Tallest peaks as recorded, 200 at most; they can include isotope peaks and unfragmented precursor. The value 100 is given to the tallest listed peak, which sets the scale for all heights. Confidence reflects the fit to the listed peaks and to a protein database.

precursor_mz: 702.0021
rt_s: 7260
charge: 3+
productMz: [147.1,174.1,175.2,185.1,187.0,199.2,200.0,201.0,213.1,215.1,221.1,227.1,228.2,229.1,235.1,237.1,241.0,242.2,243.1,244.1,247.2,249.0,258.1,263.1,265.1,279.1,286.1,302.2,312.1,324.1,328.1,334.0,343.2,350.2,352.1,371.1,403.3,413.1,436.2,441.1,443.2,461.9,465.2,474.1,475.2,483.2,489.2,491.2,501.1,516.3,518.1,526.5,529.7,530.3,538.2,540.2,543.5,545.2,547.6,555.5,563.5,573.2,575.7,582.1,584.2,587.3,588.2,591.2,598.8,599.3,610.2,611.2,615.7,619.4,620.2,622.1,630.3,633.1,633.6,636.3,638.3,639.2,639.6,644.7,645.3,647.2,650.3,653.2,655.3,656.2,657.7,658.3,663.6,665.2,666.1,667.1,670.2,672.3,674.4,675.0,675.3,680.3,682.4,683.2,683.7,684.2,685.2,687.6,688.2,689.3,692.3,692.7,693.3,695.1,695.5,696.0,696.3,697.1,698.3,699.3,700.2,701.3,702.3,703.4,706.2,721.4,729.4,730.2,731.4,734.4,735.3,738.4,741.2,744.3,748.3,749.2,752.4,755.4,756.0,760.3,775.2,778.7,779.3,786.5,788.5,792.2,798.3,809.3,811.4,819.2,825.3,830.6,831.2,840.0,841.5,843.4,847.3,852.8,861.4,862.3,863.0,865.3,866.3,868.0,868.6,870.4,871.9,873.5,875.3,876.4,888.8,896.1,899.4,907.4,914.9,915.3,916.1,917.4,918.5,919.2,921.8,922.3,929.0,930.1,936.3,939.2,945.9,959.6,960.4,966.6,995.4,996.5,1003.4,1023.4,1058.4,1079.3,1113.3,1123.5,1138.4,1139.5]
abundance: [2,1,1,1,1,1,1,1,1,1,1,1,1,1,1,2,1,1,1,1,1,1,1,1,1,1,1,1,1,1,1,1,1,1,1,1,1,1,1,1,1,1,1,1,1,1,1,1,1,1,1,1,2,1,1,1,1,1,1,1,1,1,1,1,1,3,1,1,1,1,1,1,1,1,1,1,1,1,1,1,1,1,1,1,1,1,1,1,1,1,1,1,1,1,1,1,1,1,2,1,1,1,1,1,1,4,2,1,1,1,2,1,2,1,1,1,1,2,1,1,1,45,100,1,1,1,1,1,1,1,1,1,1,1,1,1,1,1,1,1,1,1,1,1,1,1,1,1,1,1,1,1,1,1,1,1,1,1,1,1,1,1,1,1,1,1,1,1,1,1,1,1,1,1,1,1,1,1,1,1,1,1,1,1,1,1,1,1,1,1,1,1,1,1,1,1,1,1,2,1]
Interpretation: DFATLYQGWGVSSPGPEHR, 98%
PTMs: none
Calculated mass: 2102.9810 Da
Error: +1.6 ppm
Bond coverage: 10 of 18
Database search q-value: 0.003
Measured neutral mass: 2102.984 Da
Order not shown by the fragments: D1-F2, T4-Y6, Q7-V11, P14-G15
Fragment assignments: 697.1 [y13(2+)], 693.3 [b6-H2O], 692.3 [y6], 696.3 [prec-H2O(3+)], 175.2 [y1], 866.3 [y8], 263.1 [b2], 779.3 [y7], 538.2 [y4], 441.1 [y3], 334.0 [b3], 312.1 [y2]

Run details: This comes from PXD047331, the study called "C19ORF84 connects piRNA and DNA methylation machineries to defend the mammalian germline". Sampled organism(s): Mus musculus. The peptides result from digestion with trypsin. MS2 spectra: HCD, acquired on Orbitrap Fusion Lumos. Fragment m/z values are accurate only to about 0.5.